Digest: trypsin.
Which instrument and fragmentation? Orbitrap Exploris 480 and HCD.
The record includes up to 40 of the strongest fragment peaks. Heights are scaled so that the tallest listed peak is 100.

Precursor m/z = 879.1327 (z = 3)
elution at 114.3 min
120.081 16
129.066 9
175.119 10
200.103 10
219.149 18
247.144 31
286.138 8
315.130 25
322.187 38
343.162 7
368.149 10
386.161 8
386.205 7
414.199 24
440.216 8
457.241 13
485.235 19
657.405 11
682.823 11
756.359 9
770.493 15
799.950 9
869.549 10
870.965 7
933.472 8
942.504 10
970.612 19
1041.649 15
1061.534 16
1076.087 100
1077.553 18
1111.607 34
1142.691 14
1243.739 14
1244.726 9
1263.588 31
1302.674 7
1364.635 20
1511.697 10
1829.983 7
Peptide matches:
* GAADVAPAVSAVAEAPPIRIENVDFR: high
PTMs: none | Precursor mass error: -0.1 ppm | Share of listed intensity explained: 49% | Bond coverage: 8 of 25 | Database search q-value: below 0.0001 | Residues the ladder does not order: G1-A2, P7-V9, S10-D24
Peak annotations:
ion	m/z
imm F	120.081
b2	129.066
y1	175.119
b3	200.103
ADV internal	286.138
b4	315.130
y2	322.187
ENV internal	343.162
a5	386.205
b5	414.199
a6	457.241
b6	485.235
y17^2+	942.504
y20^2+	1076.087
y21^2+	1111.607